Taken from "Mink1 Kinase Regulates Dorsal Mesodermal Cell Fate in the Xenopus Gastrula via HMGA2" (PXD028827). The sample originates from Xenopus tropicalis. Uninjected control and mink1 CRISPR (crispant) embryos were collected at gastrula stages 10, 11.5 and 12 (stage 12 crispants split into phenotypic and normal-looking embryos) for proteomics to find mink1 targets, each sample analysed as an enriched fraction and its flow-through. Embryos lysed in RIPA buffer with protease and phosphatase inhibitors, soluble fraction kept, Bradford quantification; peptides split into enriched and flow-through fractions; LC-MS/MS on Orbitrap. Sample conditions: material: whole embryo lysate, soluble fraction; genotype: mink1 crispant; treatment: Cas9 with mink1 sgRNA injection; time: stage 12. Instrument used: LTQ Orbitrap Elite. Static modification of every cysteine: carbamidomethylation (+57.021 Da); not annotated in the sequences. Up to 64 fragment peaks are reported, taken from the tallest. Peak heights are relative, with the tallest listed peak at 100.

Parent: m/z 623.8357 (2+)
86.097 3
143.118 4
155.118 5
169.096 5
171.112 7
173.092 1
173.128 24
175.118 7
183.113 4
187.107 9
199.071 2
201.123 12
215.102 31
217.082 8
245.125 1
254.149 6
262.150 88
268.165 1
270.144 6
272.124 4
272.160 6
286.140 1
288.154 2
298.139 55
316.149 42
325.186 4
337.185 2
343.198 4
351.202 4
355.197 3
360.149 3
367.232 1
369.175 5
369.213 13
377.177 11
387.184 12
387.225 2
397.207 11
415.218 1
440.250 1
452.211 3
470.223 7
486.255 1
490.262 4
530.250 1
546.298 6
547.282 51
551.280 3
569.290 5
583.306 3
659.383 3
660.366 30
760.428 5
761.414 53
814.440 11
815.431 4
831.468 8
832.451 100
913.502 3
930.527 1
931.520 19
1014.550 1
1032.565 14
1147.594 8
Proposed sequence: VDTVATIGIN[+0.9840]SR, confident
Theoretical neutral mass: 1245.6565 Da
Error: +0.3 ppm
Matched intensity: 88%
Cleavages seen: 11 of 11
Order taken from the database: none
Fragment assignments:
86.097 3 imm L/I
143.118 4 internal-VA-CO
155.118 5 unassigned
169.096 5 unassigned
171.112 7 internal-VA
173.092 1 internal-AT
173.128 24 internal-TV-CO
175.118 7 y1
183.113 4 internal-TV-H2O
187.107 9 a2
199.071 2 internal-DT-H2O
201.123 12 internal-TV
215.102 31 b2
217.082 8 internal-DT
245.125 1 y2-NH3
254.149 6 internal-TVA-H2O
262.150 88 y2
268.165 1 unassigned
270.144 6 unassigned
272.124 4 unassigned
272.160 6 internal-TVA
286.140 1 internal-GIN[+0.9840]
288.154 2 a3
298.139 55 b3-H2O
316.149 42 b3
325.186 4 unassigned
337.185 2 unassigned
343.198 4 internal-ATIG
351.202 4 unassigned
355.197 3 unassigned
360.149 3 y3-NH3
367.232 1 unassigned
369.175 5 unassigned
369.213 13 unassigned
377.177 11 y3
387.184 12 internal-DTVA
387.225 2 a4
397.207 11 b4-H2O
415.218 1 b4
440.250 1 unassigned
452.211 3 unassigned
470.223 7 unassigned
486.255 1 b5
490.262 4 y4
530.250 1 y5-NH3
546.298 6 unassigned
547.282 51 y5
551.280 3 unassigned
569.290 5 b6-H2O
583.306 3 unassigned
659.383 3 unassigned
660.366 30 y6
760.428 5 unassigned
761.414 53 y7
814.440 11 y8-H2O
815.431 4 y8-NH3
831.468 8 unassigned
832.451 100 y8
913.502 3 y9-H2O
930.527 1 unassigned
931.520 19 y9
1014.550 1 y10-H2O
1032.565 14 y10
1147.594 8 y11